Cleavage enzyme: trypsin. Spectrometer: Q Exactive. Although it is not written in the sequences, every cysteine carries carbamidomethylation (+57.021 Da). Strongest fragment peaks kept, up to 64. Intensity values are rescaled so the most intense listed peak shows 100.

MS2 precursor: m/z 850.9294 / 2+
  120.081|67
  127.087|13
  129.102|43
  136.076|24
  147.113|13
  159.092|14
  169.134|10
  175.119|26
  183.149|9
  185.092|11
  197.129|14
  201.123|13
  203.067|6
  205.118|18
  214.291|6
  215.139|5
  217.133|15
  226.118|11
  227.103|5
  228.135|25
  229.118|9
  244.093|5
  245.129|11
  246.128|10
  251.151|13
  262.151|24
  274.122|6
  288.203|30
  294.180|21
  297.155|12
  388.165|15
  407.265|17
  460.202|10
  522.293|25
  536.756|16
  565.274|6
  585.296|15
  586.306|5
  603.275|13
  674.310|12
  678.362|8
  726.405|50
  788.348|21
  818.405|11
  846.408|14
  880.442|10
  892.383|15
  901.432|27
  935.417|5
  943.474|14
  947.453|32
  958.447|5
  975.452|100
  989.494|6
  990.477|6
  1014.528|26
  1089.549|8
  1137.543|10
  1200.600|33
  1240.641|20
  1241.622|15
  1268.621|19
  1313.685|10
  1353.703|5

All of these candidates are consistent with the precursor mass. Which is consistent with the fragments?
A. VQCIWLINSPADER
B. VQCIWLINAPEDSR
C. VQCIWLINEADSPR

It's B: VQCIWLINAPEDSR.

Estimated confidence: confident, 99%
Peak assignments:
159.092 immonium W
175.119 y1
228.135 b2
262.151 y2
388.165 b3
460.202 int. CIW
603.275 y5
674.310 y6
788.348 y7
901.432 y8
1014.528 y9
1200.600 y10
1313.685 y11